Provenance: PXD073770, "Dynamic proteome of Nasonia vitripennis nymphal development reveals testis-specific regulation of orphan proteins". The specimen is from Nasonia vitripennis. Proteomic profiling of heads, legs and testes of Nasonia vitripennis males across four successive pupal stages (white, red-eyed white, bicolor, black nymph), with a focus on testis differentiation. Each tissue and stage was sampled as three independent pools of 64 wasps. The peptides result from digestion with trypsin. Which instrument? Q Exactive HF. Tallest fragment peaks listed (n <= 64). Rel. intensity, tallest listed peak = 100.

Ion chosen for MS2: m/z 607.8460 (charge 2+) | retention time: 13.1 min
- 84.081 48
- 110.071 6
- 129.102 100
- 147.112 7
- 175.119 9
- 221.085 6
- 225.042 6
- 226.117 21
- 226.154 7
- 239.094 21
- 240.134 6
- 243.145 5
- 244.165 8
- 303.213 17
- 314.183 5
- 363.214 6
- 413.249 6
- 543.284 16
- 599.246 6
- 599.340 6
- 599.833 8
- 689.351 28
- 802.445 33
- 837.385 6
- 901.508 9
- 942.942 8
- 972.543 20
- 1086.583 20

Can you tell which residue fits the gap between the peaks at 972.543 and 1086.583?
Peak-to-peak difference 114.040; matches asparagine (N), residue mass 114.043.

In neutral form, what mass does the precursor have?
That works out to 1213.677 Da: (m/z − 1.00728) × 2.

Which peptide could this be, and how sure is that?
KNAVLGEAEKR (99%)

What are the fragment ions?
y(1) 175.119
y(2) 303.213
y(6) 689.351
y(7) 802.445
y(8) 901.508
y(9) 972.543
y(10) 1086.583
b(2) 243.145
b(3) 314.183
b(4) 413.249
b(2)-NH3 226.117
precursor-NH3++ 599.340
imm. K-NH3 84.081